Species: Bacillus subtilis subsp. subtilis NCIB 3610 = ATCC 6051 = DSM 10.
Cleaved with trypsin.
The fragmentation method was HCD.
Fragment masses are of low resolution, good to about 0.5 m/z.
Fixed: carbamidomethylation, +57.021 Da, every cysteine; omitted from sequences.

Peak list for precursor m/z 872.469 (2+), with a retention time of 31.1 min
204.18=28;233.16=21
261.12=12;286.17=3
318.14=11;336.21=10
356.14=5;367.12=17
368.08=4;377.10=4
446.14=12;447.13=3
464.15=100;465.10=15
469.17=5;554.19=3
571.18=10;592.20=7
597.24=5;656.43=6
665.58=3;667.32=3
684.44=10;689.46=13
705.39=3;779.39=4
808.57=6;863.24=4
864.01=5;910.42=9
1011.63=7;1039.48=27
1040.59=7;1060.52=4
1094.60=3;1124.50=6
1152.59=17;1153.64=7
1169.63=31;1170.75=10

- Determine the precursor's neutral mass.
  Computed: 1742.923 Da. Method: (m/z − 1.00728) × 2.

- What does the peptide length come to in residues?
  Its length is 15 residues.

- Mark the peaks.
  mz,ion
204.18,y2 +GK
367.12,y3 +Y
464.15,y4 +P
592.20,y5 +K
705.39,y6 +L
1060.52,y9 +PEE
665.58,y11^2+ +RL
779.39,y13^2+ +VE
286.17,b3 +GEV
571.18,b5 +ER
684.44,b6 +L
910.42,b8 +PE
1039.48,b9 +E
1152.59,b10 +L
689.46,b12^2+ +KP
446.14,y4-H2O
554.19,b5-NH3
667.32,b6-NH3
1124.50,a10
368.08,y3 M+1
465.10,y4 M+1
1040.59,b9 M+1
1153.64,b10 M+1

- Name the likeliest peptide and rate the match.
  {"GEVERLPEELKPYGK": "confident"}

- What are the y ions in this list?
  y2, y3, y4, y5, y6, y9, y11 and y13.

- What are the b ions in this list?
  b3, b5, b6, b8, b9, b10 and b12.